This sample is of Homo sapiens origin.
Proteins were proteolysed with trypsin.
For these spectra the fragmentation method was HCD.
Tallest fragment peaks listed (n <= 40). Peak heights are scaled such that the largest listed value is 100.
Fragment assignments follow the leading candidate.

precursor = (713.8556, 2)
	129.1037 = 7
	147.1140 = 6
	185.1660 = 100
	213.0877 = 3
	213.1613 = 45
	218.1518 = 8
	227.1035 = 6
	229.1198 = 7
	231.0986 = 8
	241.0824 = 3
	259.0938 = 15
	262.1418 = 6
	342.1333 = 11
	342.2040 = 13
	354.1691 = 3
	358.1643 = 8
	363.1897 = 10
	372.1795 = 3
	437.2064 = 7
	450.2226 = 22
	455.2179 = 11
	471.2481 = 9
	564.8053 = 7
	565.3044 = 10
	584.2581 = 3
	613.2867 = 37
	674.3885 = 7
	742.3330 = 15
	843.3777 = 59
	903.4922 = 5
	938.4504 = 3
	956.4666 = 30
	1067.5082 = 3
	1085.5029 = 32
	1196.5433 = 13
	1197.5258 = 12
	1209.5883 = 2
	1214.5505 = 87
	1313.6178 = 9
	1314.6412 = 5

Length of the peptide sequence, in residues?
Residue count: 12.

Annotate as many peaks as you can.
y1 at 147.1140, y2 at 262.1418, y3 at 363.1897, y4 at 450.2226, y5 at 613.2867, y6 at 742.3330, y7 at 843.3777, y8 at 956.4666, y9 at 1085.5029, y10 at 1214.5505, y11 at 1313.6178, b2 at 213.1613, b3 at 342.2040, b4 at 471.2481, y1-H2O at 129.1037, y8-H2O at 938.4504, y10-H2O at 1196.5433, y10-NH3 at 1197.5258, a2 at 185.1660, int. TE-H2O at 213.0877, int. VE at 229.1198, int. TE at 231.0986, int. EQ[Deamidated]-H2O at 241.0824, int. EQ[Deamidated] at 259.0938, int. EQ[Deamidated]L-H2O at 354.1691, int. VEQ[Deamidated] at 358.1643, int. EQ[Deamidated]L at 372.1795

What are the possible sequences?
LVEQ[Deamidated]LTEYSTDK - 0.99

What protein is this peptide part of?
Gamma-parvin (PARVG, Q9HBI0), residues 179 to 190.

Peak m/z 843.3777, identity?
At m/z 843.3777 the ion is y7, which denotes the last 7 residues (TEYSTDK), charge 1+.